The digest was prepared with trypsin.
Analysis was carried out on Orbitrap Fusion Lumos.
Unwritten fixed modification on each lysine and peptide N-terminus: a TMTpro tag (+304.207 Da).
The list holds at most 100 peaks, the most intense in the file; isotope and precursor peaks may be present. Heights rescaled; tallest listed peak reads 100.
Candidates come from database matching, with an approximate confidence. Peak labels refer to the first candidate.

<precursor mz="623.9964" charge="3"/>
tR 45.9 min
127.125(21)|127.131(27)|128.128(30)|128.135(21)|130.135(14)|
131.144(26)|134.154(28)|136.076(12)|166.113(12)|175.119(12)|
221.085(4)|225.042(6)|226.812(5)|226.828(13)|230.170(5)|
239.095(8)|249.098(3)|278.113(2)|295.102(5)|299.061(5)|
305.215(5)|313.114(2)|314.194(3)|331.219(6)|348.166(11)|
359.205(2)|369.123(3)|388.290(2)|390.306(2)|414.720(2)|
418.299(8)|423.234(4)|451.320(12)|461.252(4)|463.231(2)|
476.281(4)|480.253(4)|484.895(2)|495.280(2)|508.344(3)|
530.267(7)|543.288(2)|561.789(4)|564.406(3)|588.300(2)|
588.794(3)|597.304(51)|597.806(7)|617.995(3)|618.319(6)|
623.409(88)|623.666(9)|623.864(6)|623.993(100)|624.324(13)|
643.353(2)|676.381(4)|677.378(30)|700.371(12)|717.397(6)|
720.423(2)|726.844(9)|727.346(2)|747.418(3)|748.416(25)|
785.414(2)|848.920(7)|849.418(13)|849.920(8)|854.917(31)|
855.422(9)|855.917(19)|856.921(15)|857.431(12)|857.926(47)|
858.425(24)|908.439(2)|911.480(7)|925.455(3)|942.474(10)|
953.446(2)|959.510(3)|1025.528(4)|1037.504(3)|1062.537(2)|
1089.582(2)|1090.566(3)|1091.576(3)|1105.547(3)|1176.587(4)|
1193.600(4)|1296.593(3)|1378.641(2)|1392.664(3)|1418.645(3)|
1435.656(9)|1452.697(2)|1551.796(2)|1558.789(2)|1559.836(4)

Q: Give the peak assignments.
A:
y1	175.119
y2	331.219
y2++	166.113
y6	717.397
y6++	359.205
y7++	423.234
y8	959.510
y8++	480.253
y9++	561.789
y10	1193.600
y10++	597.304
y13	1452.697
y13++	726.844
y13+++	484.895
b1	418.299
b4	677.378
b5	748.416
b6	911.480
b7	1025.528
y2-NH3	314.194
y4-NH3	530.267
y5-NH3	643.353
y6-NH3	700.371
y7-NH3++	414.720
y8-NH3	942.474
y9-NH3	1105.547
y10-NH3	1176.587
y10-H2O++	588.300
y10-NH3++	588.794
y12-NH3	1378.641
y13-NH3	1435.656
a1	390.306
a5	720.423
p-H2O+++	617.995
p-NH3+++	618.319
p+++	623.993
int(YN)	278.113
Y immonium	136.076
whole tag	305.215
tag reporter	127.125
tag reporter	127.131
tag reporter	128.128
tag reporter	128.135
tag reporter	130.135
tag reporter	131.144
tag reporter	134.154
y10++ isotope	597.806
p+++ isotope	624.324
y13++ isotope	727.346

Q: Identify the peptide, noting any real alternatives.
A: {"IGSDAYNQGLSERR": 0.99}